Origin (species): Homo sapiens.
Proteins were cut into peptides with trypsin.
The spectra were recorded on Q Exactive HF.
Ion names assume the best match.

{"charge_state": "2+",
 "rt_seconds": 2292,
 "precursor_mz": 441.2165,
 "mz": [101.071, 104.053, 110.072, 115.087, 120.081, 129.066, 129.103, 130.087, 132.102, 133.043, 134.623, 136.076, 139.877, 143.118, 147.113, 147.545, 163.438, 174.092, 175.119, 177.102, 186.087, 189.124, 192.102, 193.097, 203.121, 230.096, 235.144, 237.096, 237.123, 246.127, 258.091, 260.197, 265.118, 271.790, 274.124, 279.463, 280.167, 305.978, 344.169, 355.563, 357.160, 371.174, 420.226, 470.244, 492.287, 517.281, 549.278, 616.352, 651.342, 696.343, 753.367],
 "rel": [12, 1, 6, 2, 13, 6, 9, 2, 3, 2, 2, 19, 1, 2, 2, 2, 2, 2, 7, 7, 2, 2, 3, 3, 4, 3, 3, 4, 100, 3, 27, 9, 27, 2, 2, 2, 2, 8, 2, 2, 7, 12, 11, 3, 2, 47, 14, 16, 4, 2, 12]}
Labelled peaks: 549.278 y4, 120.081 Imm-F, 753.367 y6, 101.071 a2, 175.119 y1, 129.066 b2, 344.169 y2-NH3, 696.343 y5, 186.087 b3
Top candidate: GAGFSTWR
Confidence: 98%
Modified residues: none | Molecular formula: C40H56N12O11 | Calculated monoisotopic mass: 880.4192 Da | Error: -0.8 ppm | Bond coverage: 4 of 7 | Protein match: Zinc transporter ZIP11 (SLC39A11, Q8N1S5) | Protein positions: 254-261 | Taxon: Homo sapiens